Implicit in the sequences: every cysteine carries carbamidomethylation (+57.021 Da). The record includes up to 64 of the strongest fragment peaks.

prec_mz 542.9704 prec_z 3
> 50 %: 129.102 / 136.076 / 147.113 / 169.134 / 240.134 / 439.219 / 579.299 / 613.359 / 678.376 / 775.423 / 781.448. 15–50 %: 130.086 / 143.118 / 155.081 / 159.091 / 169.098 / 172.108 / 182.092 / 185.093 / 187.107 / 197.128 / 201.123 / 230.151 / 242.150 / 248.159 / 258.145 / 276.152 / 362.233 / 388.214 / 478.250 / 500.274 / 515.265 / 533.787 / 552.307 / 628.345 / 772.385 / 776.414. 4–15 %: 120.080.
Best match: KEEILPAAPVTTETK
Estimated confidence: high, 99%
Modified residues: none | Elemental formula: C72H123N17O25 | Calculated monoisotopic mass: 1625.8876 Da | Mass error: +1.1 ppm | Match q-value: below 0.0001 | Stretches of unproven order: K1-E2, E3-I4, P6-A7, T12-E13
Interpreted peaks: y1 = 147.113, y2 = 248.159, y4 = 478.250, y5 = 579.299, y6 = 678.376, y7 = 775.423, y7²⁺ = 388.214, b2 = 258.145, b4 = 500.274, b5 = 613.359, b7 = 781.448, y1-H2O = 129.102, y1-NH3 = 130.086, b2-H2O = 240.134, b3-H2O²⁺ = 185.093, a2 = 230.151, int PA = 169.098, int PV-CO = 169.134, int PV = 197.128, int VT = 201.123

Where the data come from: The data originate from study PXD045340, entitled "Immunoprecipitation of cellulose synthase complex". The sample was prepared from Arabidopsis thaliana. Recorded for this sample: material: seedlings; genotype: expressing LTi6b-GFP; treatment: control bait LTi6b-GFP; time: 10 days old; extract: GFP-Trap immunoprecipitation, on-bead trypsin digest. Digestion enzyme: trypsin. Spectra were acquired by HCD fragmentation; the instrument was Q Exactive.